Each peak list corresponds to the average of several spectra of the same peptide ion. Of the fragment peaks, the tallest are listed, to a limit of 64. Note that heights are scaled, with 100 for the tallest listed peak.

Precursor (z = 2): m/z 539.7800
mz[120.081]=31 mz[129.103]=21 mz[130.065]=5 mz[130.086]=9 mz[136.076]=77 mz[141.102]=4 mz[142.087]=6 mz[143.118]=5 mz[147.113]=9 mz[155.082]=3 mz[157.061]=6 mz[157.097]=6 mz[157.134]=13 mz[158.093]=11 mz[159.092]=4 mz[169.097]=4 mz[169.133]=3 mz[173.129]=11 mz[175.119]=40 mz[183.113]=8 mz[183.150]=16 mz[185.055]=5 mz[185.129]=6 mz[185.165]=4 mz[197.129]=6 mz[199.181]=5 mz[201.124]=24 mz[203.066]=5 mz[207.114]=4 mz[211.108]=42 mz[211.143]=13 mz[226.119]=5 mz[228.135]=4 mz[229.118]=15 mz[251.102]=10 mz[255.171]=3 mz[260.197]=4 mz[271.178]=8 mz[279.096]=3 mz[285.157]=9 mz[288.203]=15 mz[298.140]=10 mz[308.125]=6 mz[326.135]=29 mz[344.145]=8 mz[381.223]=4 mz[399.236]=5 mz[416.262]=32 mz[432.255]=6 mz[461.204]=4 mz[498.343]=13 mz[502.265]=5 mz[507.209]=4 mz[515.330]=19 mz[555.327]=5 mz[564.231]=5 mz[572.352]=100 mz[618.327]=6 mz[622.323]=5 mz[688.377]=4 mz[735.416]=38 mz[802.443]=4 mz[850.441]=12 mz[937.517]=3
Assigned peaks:
internal-GV-CO: 129.103
immonium Y: 136.076
b1: 142.087
internal-GV: 157.097
y1-NH3: 158.093
y1: 175.119
internal-SD-H2O: 185.055
a2: 201.124
internal-SD: 203.066
b2-H2O: 211.108
internal-VQ: 228.135
b2: 229.118
internal-DY-CO: 251.102
y2-NH3: 271.178
internal-DY: 279.096
internal-GVQ: 285.157
y2: 288.203
b3-H2O: 326.135
b3: 344.145
y3-NH3: 399.236
y3: 416.262
b4: 507.209
y4: 515.330
y5-NH3: 555.327
b5: 564.231
y5: 572.352
y6: 735.416
y7: 850.441
Sequence: [Formyl]-LSDYGVQLR (prob. 0.95)
Calculated monoisotopic mass: 1077.5455 Da; From protein: Small ribosomal subunit protein uS4 (rpsD, P0A7V8)

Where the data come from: Origin (species): Escherichia coli. Precursor fragmentation: HCD.